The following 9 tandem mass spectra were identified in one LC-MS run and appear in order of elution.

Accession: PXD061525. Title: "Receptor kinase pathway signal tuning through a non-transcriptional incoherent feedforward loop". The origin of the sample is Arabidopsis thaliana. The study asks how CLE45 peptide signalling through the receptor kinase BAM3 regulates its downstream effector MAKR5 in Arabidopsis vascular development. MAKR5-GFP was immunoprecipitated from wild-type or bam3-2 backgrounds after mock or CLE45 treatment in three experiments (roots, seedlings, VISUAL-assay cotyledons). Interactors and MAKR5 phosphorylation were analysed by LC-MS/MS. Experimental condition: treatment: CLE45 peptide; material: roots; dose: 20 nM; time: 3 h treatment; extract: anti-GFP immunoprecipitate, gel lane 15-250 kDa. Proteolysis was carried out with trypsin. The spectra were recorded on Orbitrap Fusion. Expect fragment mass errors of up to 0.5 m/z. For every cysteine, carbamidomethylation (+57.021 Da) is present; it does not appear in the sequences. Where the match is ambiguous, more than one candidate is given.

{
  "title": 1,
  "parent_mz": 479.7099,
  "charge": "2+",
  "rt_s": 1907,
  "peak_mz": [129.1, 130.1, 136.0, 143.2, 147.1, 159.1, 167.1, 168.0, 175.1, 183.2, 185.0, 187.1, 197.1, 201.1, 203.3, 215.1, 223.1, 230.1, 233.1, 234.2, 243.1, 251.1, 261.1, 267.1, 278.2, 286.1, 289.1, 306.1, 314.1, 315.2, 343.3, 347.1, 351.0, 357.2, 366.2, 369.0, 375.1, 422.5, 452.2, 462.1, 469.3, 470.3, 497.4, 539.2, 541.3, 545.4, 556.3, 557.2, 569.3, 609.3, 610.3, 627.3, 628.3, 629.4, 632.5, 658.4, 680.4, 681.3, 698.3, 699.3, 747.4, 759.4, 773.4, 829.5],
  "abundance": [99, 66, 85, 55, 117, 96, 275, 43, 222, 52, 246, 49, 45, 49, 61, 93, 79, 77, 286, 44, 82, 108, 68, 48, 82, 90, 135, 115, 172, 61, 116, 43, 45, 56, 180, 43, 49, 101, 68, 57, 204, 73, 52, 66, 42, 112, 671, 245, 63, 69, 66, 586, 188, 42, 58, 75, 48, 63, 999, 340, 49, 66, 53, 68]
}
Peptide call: EMAASYMR (confident, 99%)
Bonds covered: 7 of 7
Fragment ions:
mz,ion
175.1,y1
306.1,y2
469.3,y3
556.3,y4
627.3,y5
698.3,y6
829.5,y7
261.1,b2
289.1,y2-NH3
452.2,y3-NH3
539.2,y4-NH3
609.3,y5-H2O
680.4,y6-H2O
681.3,y6-NH3
243.1,b2-H2O
314.1,b3-H2O
233.1,a2
136.0,immonium Y
470.3,y3 iso1
557.2,y4 iso1
628.3,y5 iso1
699.3,y6 iso1

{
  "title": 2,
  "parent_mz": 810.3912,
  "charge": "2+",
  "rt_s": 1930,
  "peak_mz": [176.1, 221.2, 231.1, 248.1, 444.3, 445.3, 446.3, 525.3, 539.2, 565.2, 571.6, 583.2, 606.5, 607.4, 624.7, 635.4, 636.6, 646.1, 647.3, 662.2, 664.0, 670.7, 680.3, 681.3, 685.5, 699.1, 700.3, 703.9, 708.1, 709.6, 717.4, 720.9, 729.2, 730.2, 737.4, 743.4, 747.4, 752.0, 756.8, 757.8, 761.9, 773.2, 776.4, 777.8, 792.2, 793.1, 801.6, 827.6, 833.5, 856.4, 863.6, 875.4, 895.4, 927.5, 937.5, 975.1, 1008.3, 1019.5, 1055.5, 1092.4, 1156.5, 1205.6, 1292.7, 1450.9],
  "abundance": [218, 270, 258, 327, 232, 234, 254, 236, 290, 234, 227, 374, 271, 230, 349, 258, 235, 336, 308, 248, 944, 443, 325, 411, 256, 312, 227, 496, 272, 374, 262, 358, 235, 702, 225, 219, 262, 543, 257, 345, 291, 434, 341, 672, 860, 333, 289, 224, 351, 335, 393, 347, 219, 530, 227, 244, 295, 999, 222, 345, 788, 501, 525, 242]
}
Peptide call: FTSQTQAM[Oxidation]NAYITK (fairly confident, 90%)
Bonds covered: 6 of 13
Fragment ions:
mz,ion
248.1,y2
709.6,y6
856.4,y7
927.5,y8
1055.5,y9
1156.5,y10
565.2,b5
446.3,b4-H2O
747.4,b7-NH3
221.2,a2
231.1,b2-H2O or y2-NH3
801.6,parent-H2O 2+

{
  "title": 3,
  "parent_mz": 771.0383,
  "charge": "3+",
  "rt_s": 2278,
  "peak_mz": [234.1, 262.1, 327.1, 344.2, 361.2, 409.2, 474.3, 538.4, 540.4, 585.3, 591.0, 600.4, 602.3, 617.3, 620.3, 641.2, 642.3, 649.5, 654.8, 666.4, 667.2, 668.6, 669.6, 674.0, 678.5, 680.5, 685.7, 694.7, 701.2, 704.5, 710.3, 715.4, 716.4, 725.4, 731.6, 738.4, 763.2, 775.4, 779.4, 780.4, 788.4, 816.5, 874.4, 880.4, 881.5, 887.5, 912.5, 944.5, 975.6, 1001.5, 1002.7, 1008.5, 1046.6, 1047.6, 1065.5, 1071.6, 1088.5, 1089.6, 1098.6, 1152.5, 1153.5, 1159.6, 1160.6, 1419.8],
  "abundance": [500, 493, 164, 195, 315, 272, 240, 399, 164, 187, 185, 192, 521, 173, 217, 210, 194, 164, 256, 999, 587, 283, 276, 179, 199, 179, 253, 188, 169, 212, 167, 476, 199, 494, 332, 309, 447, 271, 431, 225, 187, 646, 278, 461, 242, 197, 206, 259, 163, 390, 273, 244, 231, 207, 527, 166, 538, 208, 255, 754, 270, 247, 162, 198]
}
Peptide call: NFVGQASTSPGISGQTIQESM[Oxidation]R (confident, 99%)
Bonds covered: 14 of 21
Fragment ions:
mz,ion
409.2,y3
538.4,y4
666.4,y5
779.4,y6
880.4,y7
1008.5,y8
1065.5,y9
1152.5,y10
1419.8,y13
710.3,y13 2+
262.1,b2
361.2,b3
617.3,b6
704.5,b7
1046.6,b11
1159.6,b12
887.5,b18 2+
344.2,b3-NH3
788.4,b8-NH3
234.1,a2
874.4,b9-H2O or y17-H2O 2+
780.4,y6 iso1
881.5,y7 iso1
1153.5,y10 iso1
1160.6,b12 iso1

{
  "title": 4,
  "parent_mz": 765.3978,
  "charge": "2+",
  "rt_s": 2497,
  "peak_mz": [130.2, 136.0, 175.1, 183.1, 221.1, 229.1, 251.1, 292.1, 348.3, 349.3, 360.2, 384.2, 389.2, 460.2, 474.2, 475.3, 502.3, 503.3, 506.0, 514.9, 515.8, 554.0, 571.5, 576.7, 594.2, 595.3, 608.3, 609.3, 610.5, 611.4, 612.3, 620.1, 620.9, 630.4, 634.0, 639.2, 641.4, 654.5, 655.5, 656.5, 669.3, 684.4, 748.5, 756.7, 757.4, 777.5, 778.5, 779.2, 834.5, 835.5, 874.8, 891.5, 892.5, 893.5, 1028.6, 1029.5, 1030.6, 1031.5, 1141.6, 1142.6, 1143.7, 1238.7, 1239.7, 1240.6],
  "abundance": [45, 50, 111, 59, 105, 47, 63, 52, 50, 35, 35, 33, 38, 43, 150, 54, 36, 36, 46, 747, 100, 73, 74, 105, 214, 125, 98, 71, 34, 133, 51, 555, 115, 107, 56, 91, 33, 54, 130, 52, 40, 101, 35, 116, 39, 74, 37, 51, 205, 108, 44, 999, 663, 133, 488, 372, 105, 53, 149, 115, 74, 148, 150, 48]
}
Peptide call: YGAPLHGGFGVGLER (confident, 99%)
Bonds covered: 10 of 14
Fragment ions:
mz,ion
175.1,y1
474.2,y4
630.4,y6
777.5,y7
834.5,y8
891.5,y9
1028.6,y10
514.9,y10 2+
1141.6,y11
571.5,y11 2+
1238.7,y12
620.1,y12 2+
655.5,y13 2+
221.1,b2
292.1,b3
389.2,b4
502.3,b5
639.2,b6
611.4,a6
756.7,parent-H2O 2+
475.3,y4 iso1
778.5,y7 iso1
835.5,y8 iso1
892.5,y9 iso1
1029.5,y10 iso1
1142.6,y11 iso1

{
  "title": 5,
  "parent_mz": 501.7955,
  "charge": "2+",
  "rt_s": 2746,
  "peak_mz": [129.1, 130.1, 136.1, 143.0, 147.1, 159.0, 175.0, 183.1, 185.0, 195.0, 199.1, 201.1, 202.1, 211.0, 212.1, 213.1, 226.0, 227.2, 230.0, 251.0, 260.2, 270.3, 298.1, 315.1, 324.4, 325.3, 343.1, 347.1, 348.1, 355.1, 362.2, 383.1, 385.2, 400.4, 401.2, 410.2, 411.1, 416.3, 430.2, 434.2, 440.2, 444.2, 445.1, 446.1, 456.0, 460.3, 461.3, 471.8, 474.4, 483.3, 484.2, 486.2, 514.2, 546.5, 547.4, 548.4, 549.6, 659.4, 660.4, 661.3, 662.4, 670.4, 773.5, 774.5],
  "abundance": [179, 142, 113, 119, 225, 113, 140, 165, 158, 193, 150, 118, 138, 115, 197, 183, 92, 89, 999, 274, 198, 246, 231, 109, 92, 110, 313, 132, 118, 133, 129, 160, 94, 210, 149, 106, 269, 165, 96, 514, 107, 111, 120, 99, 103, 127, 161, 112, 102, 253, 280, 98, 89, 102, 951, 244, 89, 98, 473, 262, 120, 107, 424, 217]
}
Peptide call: DNLLISSIK (confident, 99%)
Bonds covered: 7 of 8
Fragment ions:
mz,ion
147.1,y1
260.2,y2
347.1,y3
434.2,y4
547.4,y5
660.4,y6
773.5,y7
230.0,b2
343.1,b3
129.1,y1-H2O
212.1,b2-H2O
202.1,a2
315.1,a3
548.4,y5 iso1
661.3,y6 iso1
774.5,y7 iso1

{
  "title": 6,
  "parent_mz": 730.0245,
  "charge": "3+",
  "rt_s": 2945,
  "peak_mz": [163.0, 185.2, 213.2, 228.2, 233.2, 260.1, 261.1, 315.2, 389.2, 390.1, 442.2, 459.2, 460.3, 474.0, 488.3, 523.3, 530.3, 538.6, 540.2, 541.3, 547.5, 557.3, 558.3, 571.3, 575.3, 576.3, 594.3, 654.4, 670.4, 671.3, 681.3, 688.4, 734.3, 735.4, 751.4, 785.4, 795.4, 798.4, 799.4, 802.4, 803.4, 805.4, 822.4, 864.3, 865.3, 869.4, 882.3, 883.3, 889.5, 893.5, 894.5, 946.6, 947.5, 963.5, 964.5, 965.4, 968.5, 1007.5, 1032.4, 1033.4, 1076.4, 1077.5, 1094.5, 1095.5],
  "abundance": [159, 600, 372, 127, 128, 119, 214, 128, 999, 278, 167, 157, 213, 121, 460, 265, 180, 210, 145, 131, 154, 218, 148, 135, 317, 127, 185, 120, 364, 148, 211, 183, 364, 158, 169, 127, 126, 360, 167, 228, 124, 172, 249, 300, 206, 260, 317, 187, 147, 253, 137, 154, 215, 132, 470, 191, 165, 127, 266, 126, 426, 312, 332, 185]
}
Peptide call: VLNDVLLQNM[Oxidation]YAGFAGSM[Oxidation]GR (confident, 99%)
Bonds covered: 9 of 19
Fragment ions:
mz,ion
523.3,y5
594.3,y6
798.4,y8
869.4,y9
1032.4,y10
213.2,b2
442.2,b4
654.4,b6
1007.5,b19 2+
185.2,a2
799.4,y8 iso1
1033.4,y10 iso1

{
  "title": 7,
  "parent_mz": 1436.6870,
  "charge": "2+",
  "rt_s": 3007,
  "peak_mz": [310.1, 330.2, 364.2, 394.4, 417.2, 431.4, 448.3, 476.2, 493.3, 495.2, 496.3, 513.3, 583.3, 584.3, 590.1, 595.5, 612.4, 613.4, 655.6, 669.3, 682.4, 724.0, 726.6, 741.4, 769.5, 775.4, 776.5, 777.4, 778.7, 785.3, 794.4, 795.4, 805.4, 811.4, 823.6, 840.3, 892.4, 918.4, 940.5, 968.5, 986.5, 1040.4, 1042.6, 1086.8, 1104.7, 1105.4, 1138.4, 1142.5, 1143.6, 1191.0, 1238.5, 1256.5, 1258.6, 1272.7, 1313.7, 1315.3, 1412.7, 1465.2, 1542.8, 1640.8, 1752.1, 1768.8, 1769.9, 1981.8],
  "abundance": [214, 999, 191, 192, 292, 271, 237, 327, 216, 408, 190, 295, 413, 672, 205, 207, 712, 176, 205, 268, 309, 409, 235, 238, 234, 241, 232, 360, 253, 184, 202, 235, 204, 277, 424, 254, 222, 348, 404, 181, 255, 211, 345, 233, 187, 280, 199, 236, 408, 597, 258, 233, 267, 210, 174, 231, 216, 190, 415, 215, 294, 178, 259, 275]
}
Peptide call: SNQYPNTSLVQVEGVNTTEEVSWYK (confident, 99%)
Bonds covered: 15 of 24
Fragment ions:
mz,ion
310.1,y2
496.3,y3
583.3,y4
682.4,y5
811.4,y6
940.5,y7
1142.5,y9
1256.5,y10
1412.7,y12
1640.8,y14
1768.8,y15
1191.0,y21 2+
330.2,b3
493.3,b4
805.4,b7
892.4,b8
1104.7,b10
794.4,y6-NH3
1238.5,y10-H2O
476.2,b4-NH3
1313.7,b12-H2O
777.4,a7

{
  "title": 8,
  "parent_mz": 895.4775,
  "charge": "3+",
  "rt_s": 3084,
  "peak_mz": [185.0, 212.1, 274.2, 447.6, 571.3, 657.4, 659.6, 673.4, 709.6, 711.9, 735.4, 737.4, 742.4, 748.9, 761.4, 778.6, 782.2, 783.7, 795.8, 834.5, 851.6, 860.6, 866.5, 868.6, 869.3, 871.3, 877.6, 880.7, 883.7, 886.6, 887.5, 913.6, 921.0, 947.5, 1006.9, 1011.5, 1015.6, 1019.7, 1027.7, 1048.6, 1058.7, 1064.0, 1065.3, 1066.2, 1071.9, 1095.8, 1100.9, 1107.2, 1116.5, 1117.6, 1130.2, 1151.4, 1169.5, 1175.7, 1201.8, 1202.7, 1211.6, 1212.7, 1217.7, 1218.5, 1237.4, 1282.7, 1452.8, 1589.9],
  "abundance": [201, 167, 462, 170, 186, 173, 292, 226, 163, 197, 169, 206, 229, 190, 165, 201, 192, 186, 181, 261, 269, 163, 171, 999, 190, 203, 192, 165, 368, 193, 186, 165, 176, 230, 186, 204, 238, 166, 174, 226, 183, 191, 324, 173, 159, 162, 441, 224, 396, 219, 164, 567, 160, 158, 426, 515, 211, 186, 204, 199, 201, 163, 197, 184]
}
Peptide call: NPATTAVQQAIHGLAYTIYGKPDVR (confident, 99%)
Bonds covered: 14 of 24
Fragment ions:
mz,ion
274.2,y2
834.5,y7
947.5,y8
1048.6,y9
1211.6,y10
1282.7,y11
1452.8,y13
1589.9,y14
1015.6,y18 2+
1065.3,y19 2+
1100.9,y20 2+
1151.4,y21 2+
1201.8,y22 2+
1237.4,y23 2+
212.1,b2
737.4,b15 2+
860.6,b17-H2O 2+
1212.7,y10 iso1

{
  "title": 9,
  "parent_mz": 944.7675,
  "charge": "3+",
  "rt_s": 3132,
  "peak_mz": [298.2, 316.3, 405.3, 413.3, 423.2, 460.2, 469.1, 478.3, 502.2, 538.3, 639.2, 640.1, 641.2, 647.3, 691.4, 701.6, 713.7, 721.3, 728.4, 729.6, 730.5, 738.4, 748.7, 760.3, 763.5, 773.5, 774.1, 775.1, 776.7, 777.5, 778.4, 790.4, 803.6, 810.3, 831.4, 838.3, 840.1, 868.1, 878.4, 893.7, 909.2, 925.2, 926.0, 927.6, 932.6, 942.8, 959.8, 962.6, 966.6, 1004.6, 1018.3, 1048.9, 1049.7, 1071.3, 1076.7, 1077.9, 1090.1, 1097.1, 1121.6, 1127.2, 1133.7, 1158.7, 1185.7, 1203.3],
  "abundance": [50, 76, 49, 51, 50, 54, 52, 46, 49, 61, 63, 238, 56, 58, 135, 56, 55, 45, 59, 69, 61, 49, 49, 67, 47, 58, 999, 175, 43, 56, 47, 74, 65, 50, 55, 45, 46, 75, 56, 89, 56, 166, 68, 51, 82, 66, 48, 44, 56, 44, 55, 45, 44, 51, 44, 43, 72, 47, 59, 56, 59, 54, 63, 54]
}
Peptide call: LSDFQFFVGEGM[Oxidation]HDDSTLVFAYYK (fairly confident, 90%)
Bonds covered: 9 of 23
Fragment ions:
mz,ion
691.4,y5
790.4,y6
1004.6,y8
803.6,y13 2+
925.2,y16 2+
1121.6,y19 2+
1185.7,y20 2+
316.3,b3
738.4,b6
298.2,b3-H2O